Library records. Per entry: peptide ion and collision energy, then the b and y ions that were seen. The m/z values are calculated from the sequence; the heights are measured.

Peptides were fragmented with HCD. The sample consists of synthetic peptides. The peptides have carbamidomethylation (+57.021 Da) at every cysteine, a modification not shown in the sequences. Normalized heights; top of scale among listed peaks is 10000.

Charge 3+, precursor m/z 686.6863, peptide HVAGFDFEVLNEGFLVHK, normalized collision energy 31
147.113(1372) <y1+>
237.135(2942) <b2+>
284.172(3979) <y2+>
383.240(1530) <y3+>
387.682(658) <b7++>
452.203(1868) <b8++>
472.253(843) <y8++>
496.324(995) <y4+>
501.738(1309) <b9++>
512.262(922) <b5+>
528.795(1335) <y9++>
558.280(513) <b10++>
578.330(386) <y10++>
627.289(4792) <b6+>
643.393(735) <y5+>
679.822(776) <b12++>
700.414(4854) <y6+>
774.357(4128) <b7+>
829.457(2827) <y7+>
903.400(10000) <b8+>
911.462(1240) <y16++>
943.500(7407) <y8+>
1002.468(5479) <b9+>
1056.584(4519) <y9+>
1115.552(1058) <b10+>
1155.652(1207) <y10+>

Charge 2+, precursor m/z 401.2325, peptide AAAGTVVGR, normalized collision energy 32
143.081(5269) <b2+>
175.119(10000) <y1+>
214.119(1757) <b3+>
232.140(1958) <y2+>
331.209(3296) <y3+>
430.277(2849) <y4+>
531.325(1753) <y5+>
570.325(1373) <b7+>
588.346(7803) <y6+>
627.346(975) <b8+>
659.383(7573) <y7+>
730.421(762) <y8+>

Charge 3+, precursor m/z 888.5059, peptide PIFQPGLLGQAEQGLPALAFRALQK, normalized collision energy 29
147.113(317) <y1+>
211.144(4458) <b2+>
275.171(358) <y2+>
358.213(2791) <b3+>
459.293(422) <y4+>
486.271(6021) <b4+>
509.314(107) <y9++>
557.840(4370) <y10++>
583.324(368) <b5+>
614.382(385) <y11++>
615.394(307) <y5+>
640.345(170) <b6+>
642.893(330) <y12++>
706.922(390) <y13++>
753.429(1274) <b7+>
762.462(539) <y6+>
771.444(262) <y14++>
806.962(307) <y15++>
833.499(985) <y7+>
866.513(1296) <b8+>
870.991(154) <y16++>
899.502(1934) <y17++>
923.535(193) <b9+>
956.044(1157) <y18++>
1012.586(235) <y19++>
1017.620(385) <y9+>
1041.097(679) <y20++>
1051.594(607) <b10+>
1089.623(10000) <y21++>
1114.673(6118) <y10+>
1122.631(409) <b11+>
1153.653(705) <y22++>
1227.187(1890) <y23++>
1251.673(358) <b12+>
1283.729(173) <y24++>
1284.779(938) <y12+>
1412.837(370) <y13+>
1436.753(433) <b14+>
1549.837(366) <b15+>

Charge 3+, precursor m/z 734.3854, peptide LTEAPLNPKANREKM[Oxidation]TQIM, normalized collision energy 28
150.058(189) <y1+>
215.139(2712) <b2+>
263.142(263) <y2+>
344.182(1138) <b3+>
415.219(1017) <b4+>
492.249(105) <y4+>
512.271(85) <b5+>
575.317(71) <b11++>
625.356(83) <b6+>
639.284(67) <y5+>
731.879(956) <y12++>
788.900(757) <y13++>
845.442(427) <y14++>
855.454(545) <b15++>
893.969(10000) <y15++>
905.978(124) <b16++>
929.487(3665) <y16++>
970.007(789) <b17++>
994.009(5591) <y17++>
1044.532(2195) <y18++>
1237.603(106) <y10+>
1462.750(194) <y12+>

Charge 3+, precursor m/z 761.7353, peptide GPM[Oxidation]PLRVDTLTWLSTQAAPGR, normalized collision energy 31
155.081(210) <b2+>
175.119(950) <y1+>
232.140(271) <y2+>
300.167(602) <y6++>
302.117(420) <b3+>
329.193(4961) <y3+>
400.230(3022) <y4+>
471.267(4172) <y5+>
492.253(374) <b9++>
543.788(219) <y10++>
548.795(468) <b10++>
599.318(3296) <b11++>
599.326(3296) <y6+>
668.355(270) <b6+>
692.358(1065) <b12++>
700.374(3289) <y7+>
701.378(909) <y13++>
767.423(252) <b7+>
787.406(10000) <y8+>
792.416(263) <b14++>
882.450(785) <b8+>
900.490(3477) <y9+>
942.488(276) <b17++>
983.498(778) <b9+>
991.545(1208) <y18++>
1086.569(1718) <y10+>
1096.582(1050) <b10+>
1187.617(597) <y11+>
1197.630(1888) <b11+>
1383.709(844) <b12+>

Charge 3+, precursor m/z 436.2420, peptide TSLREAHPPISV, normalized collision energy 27
118.086(3223) <y1+>
205.118(3748) <y2+>
398.209(3035) <b7++>
446.735(3804) <b8++>
495.262(1874) <b9++>
551.804(4927) <b10++>
587.315(1091) <b5+>
595.320(2695) <b11++>
658.352(518) <b6+>
795.411(10000) <b7+>
892.464(121) <b8+>

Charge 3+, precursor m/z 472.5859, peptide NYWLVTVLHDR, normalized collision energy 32
175.119(3916) <y1+>
214.106(1156) <y3++>
270.648(944) <y4++>
278.114(1932) <b2+>
290.146(1097) <y2+>
320.182(754) <y5++>
370.706(2981) <y6++>
420.240(2585) <y7++>
427.205(4280) <y3+>
464.193(1405) <b3+>
476.782(2542) <y8++>
540.289(6226) <y4+>
569.822(538) <y9++>
577.277(237) <b4+>
639.357(3552) <y5+>
651.354(214) <y10++>
740.405(10000) <y6+>
839.473(6758) <y7+>
952.557(1692) <y8+>

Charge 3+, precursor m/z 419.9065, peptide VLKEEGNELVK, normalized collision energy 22
147.113(817) <y1+>
180.136(18) <y3++>
213.160(881) <b2+>
235.652(40) <b4++>
244.658(15) <y4++>
246.181(384) <y2+>
300.174(75) <b5++>
301.679(98) <y5++>
328.684(97) <b6++>
330.190(44) <y6++>
341.255(22) <b3+>
359.265(571) <y3+>
385.706(125) <b7++>
394.711(9) <y7++>
450.227(312) <b8++>
459.232(10) <y8++>
470.297(138) <b4+>
488.308(585) <y4+>
506.769(161) <b9++>
523.280(7529) <y9++>
556.303(28) <b10++>
579.822(10000) <y10++>
599.340(75) <b5+>
602.351(249) <y5+>
656.361(131) <b6+>
659.372(324) <y6+>
770.404(99) <b7+>
788.415(214) <y7+>
899.447(281) <b8+>
917.457(637) <y8+>
1012.531(168) <b9+>
1045.552(9) <y9+>

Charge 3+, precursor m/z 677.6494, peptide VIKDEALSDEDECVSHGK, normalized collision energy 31
147.113(1035) <y1+>
204.134(3892) <y2+>
213.160(3479) <b2+>
341.193(3726) <y3+>
344.166(1000) <y6++>
408.687(570) <y7++>
428.225(7896) <y4+>
456.282(839) <b4+>
466.201(1021) <y8++>
527.294(3618) <y5+>
530.722(1837) <y9++>
588.235(1069) <y10++>
631.751(2878) <y11++>
656.361(4622) <b6+>
687.324(5801) <y6+>
769.445(2355) <b7+>
816.367(5034) <y7+>
845.847(4216) <y15++>
909.894(10000) <y16++>
931.394(6616) <y8+>
966.436(689) <y17++>
971.504(629) <b9+>
1060.436(2194) <y9+>
1175.463(2454) <y10+>
1262.495(4480) <y11+>

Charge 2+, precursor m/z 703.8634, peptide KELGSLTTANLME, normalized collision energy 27
148.060(10000) <y1+>
258.145(487) <b2+>
279.101(3271) <y2+>
392.185(707) <y3+>
508.275(1171) <b10++>
564.817(3081) <b11++>
628.366(704) <b6+>
630.337(2964) <b12++>
901.499(684) <b9+>
1015.542(3362) <b10+>
1128.626(3960) <b11+>
1278.625(901) <y12+>

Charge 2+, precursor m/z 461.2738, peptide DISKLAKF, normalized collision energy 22
166.086(7974) <y1+>
229.118(7173) <b2+>
294.181(1981) <y2+>
303.702(120) <y5++>
316.150(965) <b3+>
347.218(3933) <y6++>
365.218(1159) <y3+>
378.734(2217) <b7++>
403.760(4404) <y7++>
444.245(785) <b4+>
478.302(1821) <y4+>
557.329(1055) <b5+>
606.397(1071) <y5+>
628.366(2402) <b6+>
693.429(10000) <y6+>
756.461(2668) <b7+>

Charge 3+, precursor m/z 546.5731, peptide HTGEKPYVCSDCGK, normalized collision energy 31
147.113(5303) <y1+>
204.134(5083) <y2+>
239.114(6338) <b2+>
325.666(2242) <b6++>
364.165(10000) <y3+>
543.223(5757) <y9++>
553.273(3247) <b5+>
607.271(3635) <y10++>
637.777(3169) <b11++>
700.303(3845) <y12++>
726.255(7783) <y6+>
750.827(8774) <y13++>
825.323(3442) <y7+>
1085.439(5459) <y9+>